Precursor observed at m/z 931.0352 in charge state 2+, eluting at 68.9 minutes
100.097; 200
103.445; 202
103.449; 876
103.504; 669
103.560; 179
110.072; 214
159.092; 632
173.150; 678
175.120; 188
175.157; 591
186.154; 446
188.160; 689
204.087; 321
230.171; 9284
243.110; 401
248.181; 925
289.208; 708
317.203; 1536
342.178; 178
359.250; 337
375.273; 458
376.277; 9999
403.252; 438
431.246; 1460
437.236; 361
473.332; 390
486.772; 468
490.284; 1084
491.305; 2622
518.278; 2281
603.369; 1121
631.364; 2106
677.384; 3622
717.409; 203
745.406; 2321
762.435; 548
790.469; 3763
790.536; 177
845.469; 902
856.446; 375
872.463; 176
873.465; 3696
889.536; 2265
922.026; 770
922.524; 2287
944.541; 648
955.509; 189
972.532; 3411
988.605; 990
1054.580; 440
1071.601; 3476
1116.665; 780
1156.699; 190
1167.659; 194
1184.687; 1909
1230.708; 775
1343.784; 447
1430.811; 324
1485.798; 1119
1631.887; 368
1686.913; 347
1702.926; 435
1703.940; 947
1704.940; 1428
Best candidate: (tmt)-SNSLNQVVLWDK(tmt)
P(correct): 0.99
Modified residues: a TMT 6/10/11-plex tag on the N-terminus and a TMT 6/10/11-plex tag on K12 | Elemental formula: C78[13C]8H139N19[15N]2O24 | Monoisotopic mass: 1860.0511 Da | Protein's organism: Oreochromis niloticus | Neutral mass: 1860.056 Da | Residues the ladder does not order: none
Explained peaks:
immonium W	159.092
tag ion	230.171
int NQ	243.110
a1	289.208
b1	317.203
int NQV	342.178
y1-NH3	359.250
y1	376.277
a2	403.252
b2	431.246
a3	490.284
y2	491.305
b3	518.278
a4	603.369
b4	631.364
y3	677.384
a5	717.409
b5	745.406
y4	790.469
a6	845.469
b6-NH3	856.446
b6	873.465
y5	889.536
precursor-H2O++	922.026
precursor-NH3++	922.524
a7	944.541
b7-NH3	955.509
b7	972.532
y6	988.605
b8-NH3	1054.580
b8	1071.601
y7	1116.665
a9	1156.699
b9-NH3	1167.659
b9	1184.687
y8	1230.708
y9	1343.784
b11	1485.798

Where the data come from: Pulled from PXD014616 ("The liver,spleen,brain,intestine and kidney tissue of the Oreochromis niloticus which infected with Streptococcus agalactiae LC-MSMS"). Sample species: Oreochromis niloticus niloticus. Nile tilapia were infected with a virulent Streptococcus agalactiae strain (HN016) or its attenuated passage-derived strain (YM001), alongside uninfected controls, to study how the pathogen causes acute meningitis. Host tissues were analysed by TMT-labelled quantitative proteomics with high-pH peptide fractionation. Sample details: fraction: 5. Peptides were produced with trypsin as the protease. Fragmentation was carried out by HCD, with Q Exactive as the instrument.